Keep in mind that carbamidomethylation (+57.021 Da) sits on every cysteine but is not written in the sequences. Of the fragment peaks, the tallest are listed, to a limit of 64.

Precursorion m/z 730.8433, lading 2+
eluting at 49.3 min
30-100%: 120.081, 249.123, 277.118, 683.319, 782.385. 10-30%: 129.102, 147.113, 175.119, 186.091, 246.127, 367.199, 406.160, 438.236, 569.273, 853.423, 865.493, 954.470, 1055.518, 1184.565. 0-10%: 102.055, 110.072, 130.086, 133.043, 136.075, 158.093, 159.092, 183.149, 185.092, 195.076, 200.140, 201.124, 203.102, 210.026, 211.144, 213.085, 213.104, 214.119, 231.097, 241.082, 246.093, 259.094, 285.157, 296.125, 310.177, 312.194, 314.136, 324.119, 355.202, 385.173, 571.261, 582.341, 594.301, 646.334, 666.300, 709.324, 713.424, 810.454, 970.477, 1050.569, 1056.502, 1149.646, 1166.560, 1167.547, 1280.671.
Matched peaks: y1 at 147.113, y2 at 310.177, y3 at 367.199, y4 at 438.236, y5 at 569.273, y6 at 683.319, y7 at 782.385, y8 at 853.423, y9 at 954.470, y10 at 1055.518, y11 at 1184.565, b2 at 277.118, b3 at 406.160, y1-H2O at 129.102, y1-NH3 at 130.086, y11-H2O at 1166.560, a2 at 249.123, TT-H2O internal at 185.092, TT internal at 203.102, ET-H2O internal at 213.085, VN internal at 214.119, ET internal at 231.097, EE-H2O internal at 241.082, NM internal at 246.093, EE internal at 259.094, AVN internal at 285.157, immonium E at 102.055, immonium F at 120.081, immonium Y at 136.075
Possible peptides: {"FEETTAVNMAGYK": "almost certain"}
Modifications: none | Chemical formula: C64H97N15O22S | Explained intensity: 74% | Bonds covered: 11 of 12 | Measured neutral mass: 1459.672 Da

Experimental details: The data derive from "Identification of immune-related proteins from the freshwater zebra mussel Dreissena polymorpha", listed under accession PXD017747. Sample: Dreissena polymorpha. Digestion: trypsin. The instrument in this experiment was Q Exactive HF.